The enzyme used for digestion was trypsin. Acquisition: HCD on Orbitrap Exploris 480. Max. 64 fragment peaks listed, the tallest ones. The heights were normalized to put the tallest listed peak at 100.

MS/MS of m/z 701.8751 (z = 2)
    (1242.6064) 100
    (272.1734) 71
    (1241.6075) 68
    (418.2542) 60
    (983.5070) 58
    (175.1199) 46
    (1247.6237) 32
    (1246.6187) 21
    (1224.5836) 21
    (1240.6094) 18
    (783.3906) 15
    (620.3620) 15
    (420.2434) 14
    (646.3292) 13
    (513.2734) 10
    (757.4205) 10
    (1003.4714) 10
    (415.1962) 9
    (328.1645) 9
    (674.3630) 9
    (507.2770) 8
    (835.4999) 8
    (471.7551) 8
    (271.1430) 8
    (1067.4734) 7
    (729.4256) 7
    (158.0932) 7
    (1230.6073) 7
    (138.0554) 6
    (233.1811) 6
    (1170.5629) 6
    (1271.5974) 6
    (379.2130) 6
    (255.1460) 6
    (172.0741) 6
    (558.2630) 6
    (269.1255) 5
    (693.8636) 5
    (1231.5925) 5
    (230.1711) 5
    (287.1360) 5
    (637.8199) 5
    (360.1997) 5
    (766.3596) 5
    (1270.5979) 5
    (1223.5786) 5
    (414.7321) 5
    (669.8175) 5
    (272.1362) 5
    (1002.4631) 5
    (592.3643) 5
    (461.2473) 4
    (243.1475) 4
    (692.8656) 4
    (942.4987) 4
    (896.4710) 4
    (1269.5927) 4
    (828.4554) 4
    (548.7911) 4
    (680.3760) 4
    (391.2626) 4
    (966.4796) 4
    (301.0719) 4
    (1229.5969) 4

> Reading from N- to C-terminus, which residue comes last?
R = arginine.

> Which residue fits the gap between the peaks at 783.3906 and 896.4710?
Subtraction gives 113.0804, which matches the residue mass of leucine or isoleucine (L/I) (113.0841).

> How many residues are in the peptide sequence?
10 residues long.

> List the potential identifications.
[TMTpro]-DSLHANTANR (prob. 0.99)

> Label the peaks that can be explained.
{"y1-NH3": 158.0932, "y1": 175.1199, "internal-ANT-H2O": 269.1255, "y2-NH3": 272.1362, "internal-ANT": 287.1360, "y3": 360.1997, "b5++": 414.7321, "b1": 420.2434, "y4": 461.2473, "b6++": 471.7551, "b2": 507.2770, "b7-H2O++": 513.2734, "b8-H2O++": 548.7911, "y5-NH3": 558.2630, "a3": 592.3643, "b3": 620.3620, "y6": 646.3292, "prec-H2O++": 692.8656, "a4": 729.4256, "b4": 757.4205, "y7-NH3": 766.3596, "y7": 783.3906, "b5": 828.4554, "y8": 896.4710, "b6": 942.4987, "y9-NH3": 966.4796, "y9": 983.5070}

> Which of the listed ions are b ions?
b1, b2, b3, b4, b5 and b6.